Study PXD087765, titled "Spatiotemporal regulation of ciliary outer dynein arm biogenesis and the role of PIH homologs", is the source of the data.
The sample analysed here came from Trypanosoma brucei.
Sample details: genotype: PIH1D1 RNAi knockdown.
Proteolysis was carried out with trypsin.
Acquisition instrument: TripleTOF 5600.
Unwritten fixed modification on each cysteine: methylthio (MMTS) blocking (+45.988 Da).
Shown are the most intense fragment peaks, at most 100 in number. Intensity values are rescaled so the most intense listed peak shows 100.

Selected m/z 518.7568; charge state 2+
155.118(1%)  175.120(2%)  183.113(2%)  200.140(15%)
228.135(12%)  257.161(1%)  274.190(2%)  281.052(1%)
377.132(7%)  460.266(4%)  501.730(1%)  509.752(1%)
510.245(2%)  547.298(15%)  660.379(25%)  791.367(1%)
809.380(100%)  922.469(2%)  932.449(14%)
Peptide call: NLCLSWVR
Match confidence: 99%
Modifications: only the fixed ones; Formula: C45H73N13O11S2; Protein match: CCHC-type domain-containing protein (Tb07.22O10.700, Q57XL6)
Explained peaks:
y(1): 175.120
a(2): 200.140
b(2): 228.135
y(2)-NH3: 257.161
y(2): 274.190
b(3): 377.132
y(3): 460.266
p-H2O++: 509.752
p-NH3++: 510.245
y(4): 547.298
y(5): 660.379
y(6)-H2O: 791.367
y(6): 809.380
y(7): 922.469